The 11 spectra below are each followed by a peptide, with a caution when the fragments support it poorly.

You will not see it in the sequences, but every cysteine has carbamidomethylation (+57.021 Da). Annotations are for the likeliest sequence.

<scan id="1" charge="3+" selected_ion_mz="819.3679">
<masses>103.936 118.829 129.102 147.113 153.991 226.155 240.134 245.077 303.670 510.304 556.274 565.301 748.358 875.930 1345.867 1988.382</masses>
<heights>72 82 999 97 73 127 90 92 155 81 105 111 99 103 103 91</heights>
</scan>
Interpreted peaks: no ion series assigned
Best match: unknown

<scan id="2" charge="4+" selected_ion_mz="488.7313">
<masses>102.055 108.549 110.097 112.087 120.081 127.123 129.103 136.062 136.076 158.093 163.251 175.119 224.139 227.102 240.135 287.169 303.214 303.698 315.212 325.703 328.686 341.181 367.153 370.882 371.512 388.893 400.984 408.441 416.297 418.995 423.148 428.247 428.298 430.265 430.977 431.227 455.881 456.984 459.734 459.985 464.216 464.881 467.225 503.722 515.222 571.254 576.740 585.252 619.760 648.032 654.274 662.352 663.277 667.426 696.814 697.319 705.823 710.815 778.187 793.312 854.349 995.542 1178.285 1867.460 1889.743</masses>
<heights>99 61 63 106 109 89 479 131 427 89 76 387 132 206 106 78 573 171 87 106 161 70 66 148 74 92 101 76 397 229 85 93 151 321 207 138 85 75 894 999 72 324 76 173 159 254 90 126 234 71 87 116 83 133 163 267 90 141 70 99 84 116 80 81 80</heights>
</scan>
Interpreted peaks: 175.119 = y1+ +R, 303.214 = y2+ +K, 416.297 = y3+ +L, 515.222 = b4+, 793.312 = b6+ +YD, 503.722 = b8++ +RG, 585.252 = b9++ +Y, 158.093 = y1-NH3+, 576.740 = b9-NH3++, 619.760 = b10-H3PO4++, 663.277 = b11-H3PO4++, 102.055 = Imm-E, 112.087 = Imm-R-NH3, 136.076 = Imm-Y
Best match: DRENYDRGYS[Phospho]SLLKR
Probability correct: 75%
Next best: DRENYDRGYSS[Phospho]LLKR, probability 20%
The site of the modification is ambiguous.

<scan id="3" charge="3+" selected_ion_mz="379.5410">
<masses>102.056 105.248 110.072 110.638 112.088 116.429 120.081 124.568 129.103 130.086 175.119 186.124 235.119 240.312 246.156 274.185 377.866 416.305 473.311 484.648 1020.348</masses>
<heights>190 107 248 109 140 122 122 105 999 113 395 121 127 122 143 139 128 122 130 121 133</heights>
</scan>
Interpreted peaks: no ion series assigned
Best match: unidentified

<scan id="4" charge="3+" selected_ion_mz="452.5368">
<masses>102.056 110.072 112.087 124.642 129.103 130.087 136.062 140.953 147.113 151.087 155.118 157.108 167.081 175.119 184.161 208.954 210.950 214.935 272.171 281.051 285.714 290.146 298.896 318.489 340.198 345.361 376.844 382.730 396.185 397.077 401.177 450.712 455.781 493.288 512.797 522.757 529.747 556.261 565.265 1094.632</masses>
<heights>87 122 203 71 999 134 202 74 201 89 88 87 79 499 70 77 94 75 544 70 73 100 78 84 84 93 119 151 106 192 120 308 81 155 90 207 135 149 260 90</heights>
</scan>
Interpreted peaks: no ion series assigned
Best match: no reliable match

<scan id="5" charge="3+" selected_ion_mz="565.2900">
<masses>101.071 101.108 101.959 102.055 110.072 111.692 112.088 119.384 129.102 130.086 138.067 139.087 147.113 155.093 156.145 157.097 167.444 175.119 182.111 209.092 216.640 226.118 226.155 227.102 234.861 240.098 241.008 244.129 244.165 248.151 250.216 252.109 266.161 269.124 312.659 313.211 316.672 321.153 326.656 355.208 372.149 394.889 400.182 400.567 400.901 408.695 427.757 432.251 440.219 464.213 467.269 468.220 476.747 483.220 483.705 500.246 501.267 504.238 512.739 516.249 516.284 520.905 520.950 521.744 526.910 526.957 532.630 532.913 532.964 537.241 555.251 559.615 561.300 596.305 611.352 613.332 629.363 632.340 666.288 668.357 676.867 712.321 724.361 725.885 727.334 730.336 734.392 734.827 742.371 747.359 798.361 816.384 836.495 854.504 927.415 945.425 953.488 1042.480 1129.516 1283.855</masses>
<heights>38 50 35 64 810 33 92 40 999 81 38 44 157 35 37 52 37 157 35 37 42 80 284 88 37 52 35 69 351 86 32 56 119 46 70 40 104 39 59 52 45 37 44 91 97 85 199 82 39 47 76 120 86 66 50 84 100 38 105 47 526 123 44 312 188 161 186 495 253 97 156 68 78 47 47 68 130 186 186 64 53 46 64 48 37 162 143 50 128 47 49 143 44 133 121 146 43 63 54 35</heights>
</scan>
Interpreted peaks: 147.113 = y1+ +K, 244.165 = y2+ +P, 727.334 = y6+, 476.747 = y8++ +PK, 244.129 = b2+ +KD, 500.246 = b4+ +QQ, 613.332 = b5+ +L, 742.371 = b6+ +E, 129.102 = y1-H2O+, 130.086 = y1-NH3+, 226.155 = y2-H2O+, 157.097 = y3-H3PO4++, 501.267 = y5-H3PO4+, 629.363 = y6-H3PO4+, 854.504 = y8-H3PO4+, 427.757 = y8-H3PO4++, 734.392 = y13-H3PO4++, 226.118 = b2-H2O+, 227.102 = b2-NH3+, 483.220 = b4-NH3+, 596.305 = b5-NH3+, 724.361 = b6-H2O+, 676.867 = b12-H3PO4++, 101.108 = a1+, 532.630 = precursor-H3PO4+++, 559.615 = precursor-NH3+++, 372.149 = internal-DQQ, 101.071 = Imm-Q, 102.055 = Imm-E, 532.964 = precursor-H3PO4+++ isotope
Best match: KDQQLEPKKSTS[Phospho]PK
Probability correct: 50%
Next best: KDQQLEPKKS[Phospho]TSPK, probability 40%
The site of the modification is ambiguous.

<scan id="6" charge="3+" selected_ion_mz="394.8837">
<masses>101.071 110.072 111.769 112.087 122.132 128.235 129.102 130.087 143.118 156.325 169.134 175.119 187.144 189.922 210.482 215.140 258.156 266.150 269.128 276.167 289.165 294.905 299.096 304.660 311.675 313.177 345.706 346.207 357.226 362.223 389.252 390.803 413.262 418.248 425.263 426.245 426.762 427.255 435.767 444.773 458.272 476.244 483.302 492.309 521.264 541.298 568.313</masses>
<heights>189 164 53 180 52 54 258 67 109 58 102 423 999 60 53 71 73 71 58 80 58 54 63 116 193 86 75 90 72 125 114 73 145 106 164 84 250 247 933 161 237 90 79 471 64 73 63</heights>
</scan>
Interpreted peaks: 175.119 = y1+ +R, 276.167 = y2+ +T, 389.252 = y3+ +I, 541.298 = y8++, 215.140 = b2+ +TL, 258.156 = y2-H2O+, 458.272 = y4-H3PO4+, 435.767 = y7-H3PO4++, 476.244 = y7-NH3++, 492.309 = y8-H3PO4++, 187.144 = a2+, 362.223 = precursor-H3PO4+++, 413.262 = internal-QRK, 101.071 = Imm-Q, 112.087 = Imm-R-NH3
Best match: TLQRKS[Phospho]ITR
Probability correct: 95%
Next best: TLQRKSIT[Phospho]R, probability 5%
The site of the modification is ambiguous.
Modifications: phosphorylation on S6
Backbone bonds with an ion: 5 of 8

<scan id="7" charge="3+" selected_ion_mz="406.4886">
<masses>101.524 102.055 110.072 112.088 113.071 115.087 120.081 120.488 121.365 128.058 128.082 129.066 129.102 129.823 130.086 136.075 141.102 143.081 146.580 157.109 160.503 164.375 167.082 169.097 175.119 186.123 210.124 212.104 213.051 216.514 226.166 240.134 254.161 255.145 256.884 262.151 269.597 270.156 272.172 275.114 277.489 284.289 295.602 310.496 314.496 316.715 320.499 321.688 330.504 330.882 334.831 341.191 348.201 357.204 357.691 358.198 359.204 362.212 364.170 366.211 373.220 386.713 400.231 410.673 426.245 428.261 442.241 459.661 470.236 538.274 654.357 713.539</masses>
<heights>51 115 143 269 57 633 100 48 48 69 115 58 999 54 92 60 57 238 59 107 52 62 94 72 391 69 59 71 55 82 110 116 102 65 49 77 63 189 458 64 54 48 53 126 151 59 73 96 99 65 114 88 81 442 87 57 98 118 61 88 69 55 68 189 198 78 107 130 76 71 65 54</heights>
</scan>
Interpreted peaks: no ion series assigned
Best match: no reliable match

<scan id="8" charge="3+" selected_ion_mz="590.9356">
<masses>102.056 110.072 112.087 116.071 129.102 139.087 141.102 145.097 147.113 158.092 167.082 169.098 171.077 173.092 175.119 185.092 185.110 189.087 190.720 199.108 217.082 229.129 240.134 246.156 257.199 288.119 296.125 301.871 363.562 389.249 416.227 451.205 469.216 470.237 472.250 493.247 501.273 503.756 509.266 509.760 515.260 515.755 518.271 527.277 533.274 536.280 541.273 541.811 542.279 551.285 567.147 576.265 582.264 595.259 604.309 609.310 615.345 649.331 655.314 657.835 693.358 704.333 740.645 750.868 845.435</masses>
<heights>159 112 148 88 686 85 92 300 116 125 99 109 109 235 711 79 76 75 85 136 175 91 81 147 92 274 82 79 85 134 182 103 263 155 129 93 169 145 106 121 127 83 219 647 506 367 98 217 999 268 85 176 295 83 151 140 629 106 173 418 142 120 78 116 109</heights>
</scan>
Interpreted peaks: no ion series assigned
Best match: no confident match

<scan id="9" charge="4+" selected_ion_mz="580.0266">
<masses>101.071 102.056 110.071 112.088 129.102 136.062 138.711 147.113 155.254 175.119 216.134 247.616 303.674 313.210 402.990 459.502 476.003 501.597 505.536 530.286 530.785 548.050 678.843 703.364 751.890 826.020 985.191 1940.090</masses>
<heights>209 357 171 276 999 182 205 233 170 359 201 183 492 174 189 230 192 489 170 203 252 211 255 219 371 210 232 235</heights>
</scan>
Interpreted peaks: no ion series assigned
Best match: no confident match

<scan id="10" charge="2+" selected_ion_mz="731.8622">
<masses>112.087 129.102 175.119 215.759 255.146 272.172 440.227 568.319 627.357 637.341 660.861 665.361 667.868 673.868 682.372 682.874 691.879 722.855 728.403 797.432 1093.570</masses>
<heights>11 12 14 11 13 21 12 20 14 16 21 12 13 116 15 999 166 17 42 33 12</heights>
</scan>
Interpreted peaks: no ion series assigned
Best match: unknown

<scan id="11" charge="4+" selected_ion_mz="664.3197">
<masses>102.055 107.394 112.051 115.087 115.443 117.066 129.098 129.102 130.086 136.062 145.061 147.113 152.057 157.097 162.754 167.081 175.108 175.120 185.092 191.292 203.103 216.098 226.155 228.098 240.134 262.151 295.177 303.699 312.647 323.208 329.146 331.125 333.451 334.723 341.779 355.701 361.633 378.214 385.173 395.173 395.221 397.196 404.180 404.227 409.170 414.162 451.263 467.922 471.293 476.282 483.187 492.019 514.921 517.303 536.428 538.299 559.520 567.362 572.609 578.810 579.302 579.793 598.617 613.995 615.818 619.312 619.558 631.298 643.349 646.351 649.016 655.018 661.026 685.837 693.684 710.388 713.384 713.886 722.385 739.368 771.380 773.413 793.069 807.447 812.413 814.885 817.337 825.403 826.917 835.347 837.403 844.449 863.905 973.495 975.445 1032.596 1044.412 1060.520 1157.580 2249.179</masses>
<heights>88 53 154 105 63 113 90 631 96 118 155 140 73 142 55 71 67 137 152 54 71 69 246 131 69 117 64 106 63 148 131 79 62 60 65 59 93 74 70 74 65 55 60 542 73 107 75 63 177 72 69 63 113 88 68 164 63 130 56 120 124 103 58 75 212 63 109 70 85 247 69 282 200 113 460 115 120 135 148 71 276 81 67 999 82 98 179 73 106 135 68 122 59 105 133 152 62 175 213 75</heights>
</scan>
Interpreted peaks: no ion series assigned
Best match: no reliable match

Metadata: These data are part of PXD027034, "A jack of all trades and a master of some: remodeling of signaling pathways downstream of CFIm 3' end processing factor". Species of origin: Homo sapiens. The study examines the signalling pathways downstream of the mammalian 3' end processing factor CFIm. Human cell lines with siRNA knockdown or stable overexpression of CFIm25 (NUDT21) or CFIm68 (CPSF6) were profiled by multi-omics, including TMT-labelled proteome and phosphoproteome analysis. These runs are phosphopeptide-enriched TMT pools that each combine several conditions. Spectra were acquired on Q Exactive HF.